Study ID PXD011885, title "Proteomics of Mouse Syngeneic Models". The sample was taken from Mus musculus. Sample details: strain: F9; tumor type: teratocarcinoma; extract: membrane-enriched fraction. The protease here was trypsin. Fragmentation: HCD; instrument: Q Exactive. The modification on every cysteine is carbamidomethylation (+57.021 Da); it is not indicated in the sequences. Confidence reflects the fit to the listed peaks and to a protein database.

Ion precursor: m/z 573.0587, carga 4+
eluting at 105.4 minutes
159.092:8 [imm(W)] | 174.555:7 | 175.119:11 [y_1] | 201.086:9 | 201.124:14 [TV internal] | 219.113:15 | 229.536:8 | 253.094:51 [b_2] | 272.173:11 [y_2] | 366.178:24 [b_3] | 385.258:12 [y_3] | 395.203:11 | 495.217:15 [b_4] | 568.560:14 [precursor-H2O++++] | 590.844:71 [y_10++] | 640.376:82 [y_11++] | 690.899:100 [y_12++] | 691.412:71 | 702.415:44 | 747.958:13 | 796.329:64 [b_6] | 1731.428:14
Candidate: DHLEWDLTVSRPLNVELPR 0.99
PTMs: none
Calculated mass: 2288.1913 Da
Error: +6.3 ppm
Explained intensity: 71%
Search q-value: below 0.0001
From protein: Protein-serine O-palmitoleoyltransferase porcupine (Porcn, Q9JJJ7)
Residues: 278-296
Organism: Mus musculus
Residues whose order the peaks leave open: D1-H2, W5-D6, S10-E16